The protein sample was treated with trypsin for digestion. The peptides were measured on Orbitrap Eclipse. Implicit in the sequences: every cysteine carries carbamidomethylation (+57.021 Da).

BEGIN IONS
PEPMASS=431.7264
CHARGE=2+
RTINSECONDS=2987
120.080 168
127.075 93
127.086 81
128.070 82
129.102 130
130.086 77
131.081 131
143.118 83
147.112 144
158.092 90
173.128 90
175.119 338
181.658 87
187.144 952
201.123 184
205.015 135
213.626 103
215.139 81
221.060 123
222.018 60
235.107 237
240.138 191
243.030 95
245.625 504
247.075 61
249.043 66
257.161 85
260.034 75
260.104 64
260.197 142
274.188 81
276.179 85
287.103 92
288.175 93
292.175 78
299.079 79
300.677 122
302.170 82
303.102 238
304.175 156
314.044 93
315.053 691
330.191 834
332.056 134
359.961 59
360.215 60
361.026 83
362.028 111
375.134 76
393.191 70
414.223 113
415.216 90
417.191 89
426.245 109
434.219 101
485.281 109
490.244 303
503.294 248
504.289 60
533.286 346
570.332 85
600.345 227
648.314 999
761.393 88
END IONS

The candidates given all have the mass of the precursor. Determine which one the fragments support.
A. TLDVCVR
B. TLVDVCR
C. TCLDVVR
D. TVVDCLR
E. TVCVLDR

It's A: TLDVCVR. b and y ions with a match: 7 for A, 5 for B, 3 for C, 4 for D and 3 for E.

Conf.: 99%
Interpreted peaks: y1-17 158.092, y1 175.119, a2 187.144, b2 215.139, y2-17 257.161, y2 274.188, a3 302.170, DVC internal 375.134, y3-17 417.191, y3 434.219, y4 533.286, y5 648.314, y6 761.393